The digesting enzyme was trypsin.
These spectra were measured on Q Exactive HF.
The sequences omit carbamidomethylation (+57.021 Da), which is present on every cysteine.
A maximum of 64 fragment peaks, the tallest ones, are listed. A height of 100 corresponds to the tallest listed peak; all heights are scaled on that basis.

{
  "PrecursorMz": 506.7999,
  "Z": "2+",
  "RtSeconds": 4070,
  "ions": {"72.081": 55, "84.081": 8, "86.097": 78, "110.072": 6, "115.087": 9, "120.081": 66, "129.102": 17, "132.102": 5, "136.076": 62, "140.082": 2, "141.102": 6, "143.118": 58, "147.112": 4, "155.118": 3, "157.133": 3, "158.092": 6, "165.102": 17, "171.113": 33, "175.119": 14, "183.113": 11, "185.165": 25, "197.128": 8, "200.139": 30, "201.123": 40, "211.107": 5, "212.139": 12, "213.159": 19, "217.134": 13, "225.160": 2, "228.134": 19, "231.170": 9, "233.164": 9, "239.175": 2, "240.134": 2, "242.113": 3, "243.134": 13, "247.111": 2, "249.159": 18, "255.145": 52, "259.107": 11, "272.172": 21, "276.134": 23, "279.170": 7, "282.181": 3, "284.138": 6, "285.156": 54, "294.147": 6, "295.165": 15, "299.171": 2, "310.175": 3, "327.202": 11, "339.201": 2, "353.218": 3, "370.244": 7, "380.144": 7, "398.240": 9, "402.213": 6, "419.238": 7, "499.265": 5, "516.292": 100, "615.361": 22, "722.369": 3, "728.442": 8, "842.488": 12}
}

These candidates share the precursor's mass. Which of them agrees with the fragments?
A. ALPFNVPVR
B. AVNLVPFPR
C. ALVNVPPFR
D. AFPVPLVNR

It's B: AVNLVPFPR.

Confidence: almost certain
Ions assigned: [(175.119, "y_1"), (272.172, "y_2"), (419.238, "y_3"), (516.292, "y_4"), (615.361, "y_5"), (728.442, "y_6"), (842.488, "y_7"), (171.113, "b_2"), (285.156, "b_3"), (398.240, "b_4"), (158.092, "y_1-NH3"), (255.145, "y_2-NH3"), (402.213, "y_3-NH3"), (499.265, "y_4-NH3"), (143.118, "a_2"), (370.244, "a_4"), (185.165, "LV-CO internal"), (197.128, "VP internal"), (200.139, "NL-CO internal"), (213.159, "LV internal"), (228.134, "NL internal"), (327.202, "VNL internal"), (72.081, "immonium V"), (86.097, "immonium L/I"), (120.081, "immonium F")]